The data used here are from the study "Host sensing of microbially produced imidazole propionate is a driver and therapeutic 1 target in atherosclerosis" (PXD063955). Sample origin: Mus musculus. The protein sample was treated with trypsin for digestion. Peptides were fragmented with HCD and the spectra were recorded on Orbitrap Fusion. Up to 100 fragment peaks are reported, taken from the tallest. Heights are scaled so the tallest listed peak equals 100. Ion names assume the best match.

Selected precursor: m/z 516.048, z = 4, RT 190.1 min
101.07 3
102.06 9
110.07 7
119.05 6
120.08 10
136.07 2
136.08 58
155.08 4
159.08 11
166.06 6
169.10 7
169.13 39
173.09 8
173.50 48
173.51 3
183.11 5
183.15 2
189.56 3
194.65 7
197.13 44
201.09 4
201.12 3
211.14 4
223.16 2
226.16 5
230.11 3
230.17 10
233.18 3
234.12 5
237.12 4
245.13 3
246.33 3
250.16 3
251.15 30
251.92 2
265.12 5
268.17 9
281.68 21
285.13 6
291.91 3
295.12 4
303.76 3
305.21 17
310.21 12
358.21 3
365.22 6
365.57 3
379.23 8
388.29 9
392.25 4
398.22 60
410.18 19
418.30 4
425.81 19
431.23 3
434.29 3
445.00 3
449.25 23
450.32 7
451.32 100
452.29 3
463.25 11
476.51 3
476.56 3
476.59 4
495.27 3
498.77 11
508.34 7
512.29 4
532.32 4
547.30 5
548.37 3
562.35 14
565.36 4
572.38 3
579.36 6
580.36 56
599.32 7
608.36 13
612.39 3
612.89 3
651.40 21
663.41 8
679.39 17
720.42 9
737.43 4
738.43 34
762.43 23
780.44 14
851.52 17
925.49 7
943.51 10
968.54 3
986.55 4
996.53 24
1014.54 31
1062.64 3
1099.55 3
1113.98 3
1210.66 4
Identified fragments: y1 = 451.32 | y1^2 = 226.16 | y2 = 580.36 | y3 = 651.40 | y4 = 738.43 | y5 = 851.52 | b2 = 251.15 | b3 = 398.22 | b4 = 495.27 | b5 = 608.36 | b6 = 679.39 | b7 = 780.44 | b8 = 943.51 | b9 = 1014.54 | b11 = 1210.66 | y1-NH3 = 434.29 | y2-H2O = 562.35 | y2-H2O^2 = 281.68 | y4-H2O = 720.42 | b7-H2O = 762.43 | b8-H2O = 925.49 | b8-H2O^2 = 463.25 | b9-H2O = 996.53 | b9-H2O^2 = 498.77 | b10-H2O^2 = 547.30 | a2 = 223.16 | a9 = 986.55 | int(AT-H2O) = 155.08 | int(SA) = 159.08 | int(AP) = 169.10 | int(PV-CO) = 169.13 | int(AT) = 173.09 | int(IS-H2O) = 183.11 | int(PL-CO) = 183.15 | int(PV) = 197.13 | int(AE) = 201.09 | int(IS) = 201.12 | int(PL) = 211.14 | int(TY-CO) = 237.12 | int(FP) = 245.13 | int(TY) = 265.12 | int(APV) = 268.17 | int(HF) = 285.13 | int(PVI) = 310.21 | int(FPL) = 358.21 | int(YAPV) = 431.23 | E immonium = 102.06 | H immonium = 110.07 | F immonium = 120.08 | Y immonium = 136.08 | cleaved tag = 305.21
Putative peptide: IHFPLATYAPVISAEK[TMTpro] (prob. 0.99)
Modified residues: a TMTpro tag on K16
Theoretical neutral mass: 2060.1631 Da
Matched intensity: 73%
Order not shown by the fragments: I1-H2, P10-V11